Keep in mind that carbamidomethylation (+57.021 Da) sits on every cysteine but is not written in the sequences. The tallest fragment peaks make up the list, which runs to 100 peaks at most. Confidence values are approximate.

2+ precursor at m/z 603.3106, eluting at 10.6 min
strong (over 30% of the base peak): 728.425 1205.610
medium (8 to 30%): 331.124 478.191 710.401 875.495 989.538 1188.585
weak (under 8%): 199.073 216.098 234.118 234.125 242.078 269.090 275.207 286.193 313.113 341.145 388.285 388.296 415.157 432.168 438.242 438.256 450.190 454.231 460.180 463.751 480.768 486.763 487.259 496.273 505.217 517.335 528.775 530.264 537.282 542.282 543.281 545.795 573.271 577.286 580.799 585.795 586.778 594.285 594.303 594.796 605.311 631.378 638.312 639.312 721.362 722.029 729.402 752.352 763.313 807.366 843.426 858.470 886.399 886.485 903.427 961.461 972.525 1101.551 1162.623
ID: DTNFPNEIKK (prob. 0.99)
Mods: none
Chemical formula: C53H84N14O18
Theoretical neutral mass: 1204.6088 Da
Bond coverage: 9 of 9
Protein: Uncharacterized protein (Amuc_0338, B2UMX1)
Interpreted peaks: [(1205.610, "prec"), (728.425, "y6"), (331.124, "b3"), (989.538, "y8"), (875.495, "y7"), (478.191, "b4"), (594.796, "prec-NH3^2"), (313.113, "b3-H2O"), (594.303, "prec-H2O^2"), (545.795, "y9^2"), (275.207, "y2"), (631.378, "y5"), (216.098, "int TN"), (486.763, "y8-NH3^2"), (972.525, "y8-NH3"), (199.073, "b2-H2O"), (517.335, "y4"), (438.256, "y7^2"), (537.282, "y9-NH3^2"), (858.470, "y7-NH3"), (460.180, "b4-H2O"), (388.296, "y3"), (530.264, "b9^2")]
Likely interfering peptide: QDPINPYGSSK (2+), giving b3 341.145, b4 454.231, y6 638.312, y7 752.352

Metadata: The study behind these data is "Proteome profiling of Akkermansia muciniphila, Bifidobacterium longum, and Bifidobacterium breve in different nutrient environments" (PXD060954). Source organism: Akkermansia muciniphila ATCC BAA-835. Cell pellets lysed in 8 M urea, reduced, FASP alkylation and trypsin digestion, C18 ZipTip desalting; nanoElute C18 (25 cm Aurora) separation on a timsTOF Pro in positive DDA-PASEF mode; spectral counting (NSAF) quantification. Experimental condition: strain: ATCC BAA-835; treatment: monoculture; medium: BHI base medium; material: cell pellet; time: 24 h. Proteolysis: trypsin. The data come from timsTOF Pro.